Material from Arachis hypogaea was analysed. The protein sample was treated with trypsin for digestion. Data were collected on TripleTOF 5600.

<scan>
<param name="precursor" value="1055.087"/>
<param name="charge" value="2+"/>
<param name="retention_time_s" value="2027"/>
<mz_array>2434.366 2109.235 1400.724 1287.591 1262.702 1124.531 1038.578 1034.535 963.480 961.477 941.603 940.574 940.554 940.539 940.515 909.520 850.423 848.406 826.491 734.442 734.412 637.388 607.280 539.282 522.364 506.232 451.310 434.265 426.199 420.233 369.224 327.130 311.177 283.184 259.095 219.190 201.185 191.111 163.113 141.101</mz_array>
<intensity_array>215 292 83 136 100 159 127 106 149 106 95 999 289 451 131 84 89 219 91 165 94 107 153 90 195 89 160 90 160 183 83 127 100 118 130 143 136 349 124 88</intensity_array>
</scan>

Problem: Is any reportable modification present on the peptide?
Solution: Yep: an iTRAQ 8-plex tag on the N-terminus, deamidation on N12 and an iTRAQ 8-plex tag on K14.

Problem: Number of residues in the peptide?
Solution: Residue count: 14.

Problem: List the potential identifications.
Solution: (itraq8)-DSLDDLALDIPN(deam)AK(itraq8) (confidence 0.99)

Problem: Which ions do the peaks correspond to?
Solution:
| m/z | ion |
|---|---|
| 420.233 | b1 |
| 451.310 | y1 |
| 522.364 | y2 |
| 637.388 | y3 |
| 734.442 | y4 |
| 850.423 | b5 |
| 963.480 | b6 |
| 1034.535 | b7 |

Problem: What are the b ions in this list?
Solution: b1, b5, b6 and b7.

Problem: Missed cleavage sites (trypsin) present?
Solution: It has none.